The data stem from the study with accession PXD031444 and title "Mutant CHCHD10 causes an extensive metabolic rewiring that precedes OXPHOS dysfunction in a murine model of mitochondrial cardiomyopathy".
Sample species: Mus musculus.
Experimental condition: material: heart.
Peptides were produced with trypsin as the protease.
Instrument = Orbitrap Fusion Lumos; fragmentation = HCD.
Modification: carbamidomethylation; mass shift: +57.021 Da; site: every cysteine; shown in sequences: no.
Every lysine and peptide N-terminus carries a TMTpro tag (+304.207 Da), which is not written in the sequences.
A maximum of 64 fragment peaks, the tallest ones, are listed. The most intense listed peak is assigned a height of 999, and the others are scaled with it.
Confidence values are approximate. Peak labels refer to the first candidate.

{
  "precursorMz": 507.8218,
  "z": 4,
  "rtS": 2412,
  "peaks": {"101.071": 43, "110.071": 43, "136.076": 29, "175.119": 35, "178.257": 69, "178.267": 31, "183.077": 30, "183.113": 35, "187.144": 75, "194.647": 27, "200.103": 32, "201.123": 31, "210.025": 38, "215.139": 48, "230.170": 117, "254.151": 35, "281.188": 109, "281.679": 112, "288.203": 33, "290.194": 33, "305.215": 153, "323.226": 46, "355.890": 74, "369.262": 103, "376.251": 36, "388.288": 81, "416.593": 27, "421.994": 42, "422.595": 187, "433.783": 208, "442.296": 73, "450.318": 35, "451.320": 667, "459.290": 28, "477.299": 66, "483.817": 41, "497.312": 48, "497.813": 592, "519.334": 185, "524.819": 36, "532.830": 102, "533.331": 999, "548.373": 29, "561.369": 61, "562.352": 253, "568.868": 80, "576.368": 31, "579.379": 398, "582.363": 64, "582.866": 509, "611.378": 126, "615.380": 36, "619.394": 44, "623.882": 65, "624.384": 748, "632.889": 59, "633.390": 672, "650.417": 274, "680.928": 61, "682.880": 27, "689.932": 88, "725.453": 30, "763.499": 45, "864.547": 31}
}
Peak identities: 451.32 y1, 579.38 y2, 290.19 y2^2, 650.42 y3, 763.50 y4, 864.55 y5, 369.26 b1^2, 433.78 b2^2, 497.81 b3^2, 533.33 b4^2, 582.87 b5^2, 633.39 b6^2, 689.93 b7^2, 725.45 b8^2, 561.37 y2-H2O, 562.35 y2-NH3, 281.68 y2-NH3^2, 524.82 b4-NH3^2, 624.38 b6-H2O^2, 680.93 b7-H2O^2, 183.11 internal VT-H2O, 187.14 internal TL-CO, 200.10 internal QA, 201.12 internal VT, 215.14 internal TL, 101.07 imm. Q, 305.22 whole tag
Putative peptide: KEQAVTLAQK
How sure: 99%
Elemental formula: C72[13C]21H161N17[15N]6O25; Calculated monoisotopic mass: 2027.2561 Da; Precursor error: +1.0 ppm; Intensity explained: 74%; Bonds covered: 9 of 9; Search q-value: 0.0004; Protein: Succinate--CoA ligase [ADP-forming] subunit beta, mitochondrial (Sucla2, Q9Z2I9); Location: 216-225; Organism: Mus musculus; Order not shown by the fragments: none